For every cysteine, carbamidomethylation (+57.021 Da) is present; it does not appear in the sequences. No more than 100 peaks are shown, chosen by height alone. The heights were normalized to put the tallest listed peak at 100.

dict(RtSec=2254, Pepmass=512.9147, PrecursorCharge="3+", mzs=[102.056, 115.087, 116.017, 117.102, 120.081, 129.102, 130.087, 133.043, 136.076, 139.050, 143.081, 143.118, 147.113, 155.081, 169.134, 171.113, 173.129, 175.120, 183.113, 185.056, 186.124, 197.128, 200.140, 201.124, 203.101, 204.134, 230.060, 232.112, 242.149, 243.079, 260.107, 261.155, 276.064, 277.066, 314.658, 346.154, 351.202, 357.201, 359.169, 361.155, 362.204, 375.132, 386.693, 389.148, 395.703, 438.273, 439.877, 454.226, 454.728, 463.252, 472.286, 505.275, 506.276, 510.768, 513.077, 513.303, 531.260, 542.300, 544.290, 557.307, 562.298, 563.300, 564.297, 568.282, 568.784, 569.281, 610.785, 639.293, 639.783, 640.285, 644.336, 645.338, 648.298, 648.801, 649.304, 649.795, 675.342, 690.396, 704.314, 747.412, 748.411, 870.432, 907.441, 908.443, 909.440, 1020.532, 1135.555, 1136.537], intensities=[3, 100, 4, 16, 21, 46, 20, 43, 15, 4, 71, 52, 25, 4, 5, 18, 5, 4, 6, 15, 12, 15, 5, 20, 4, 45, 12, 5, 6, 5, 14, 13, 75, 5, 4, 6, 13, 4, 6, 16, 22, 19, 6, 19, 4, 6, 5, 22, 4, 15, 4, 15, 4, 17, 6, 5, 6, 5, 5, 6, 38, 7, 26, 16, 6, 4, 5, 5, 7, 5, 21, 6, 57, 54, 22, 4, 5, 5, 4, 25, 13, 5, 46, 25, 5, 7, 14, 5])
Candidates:
* AAVCDICGKGPGFGK: confident, 99%
PTMs: only the fixed ones; Formula: C65H105N19O20S2; Error: -0.1 ppm; Bond coverage: 12 of 14; Measured neutral mass: 1535.722 Da; Order taken from the database: P11-G12
Fragment annotation:
147.11	y1
204.13	y2
351.20	y3
505.28	y5
562.30	y6
690.40	y7
747.41	y8
907.44	y9
454.23	y9(2+)
1020.53	y10
510.77	y10(2+)
1135.56	y11
568.28	y11(2+)
648.30	y12(2+)
143.08	b2
242.15	b3
129.10	y1-18
130.09	y1-17
186.12	y2-18
639.29	y12-18(2+)
639.78	y12-17(2+)
115.09	a2
143.12	internal-AV-28
155.08	internal-GP
171.11	internal-AV
232.11	internal-VC-28
260.11	internal-VC
276.06	internal-CD
346.15	internal-CGK
359.17	internal-GPGF
375.13	internal-VCD
389.15	internal-CDI
120.08	imm F
133.04	imm C(cam)
277.07	internal-CD 13C
454.73	y9(2+) 13C
506.28	y5 13C
563.30	y6 13C
568.78	y11(2+) 13C
569.28	y11(2+) 13C2
640.29	y12-17(2+) 13C
648.80	y12(2+) 13C
649.30	y12(2+) 13C2
748.41	y8 13C
908.44	y9 13C
909.44	y9 13C2

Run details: Conditions of this sample: organism: Mycobacterium smegmatis; material: cell lysate immunoprecipitate; treatment: anti-FLAG pull-down; time: 12 h growth. Digestion: trypsin. Run on orbitrap, fragmented with HCD.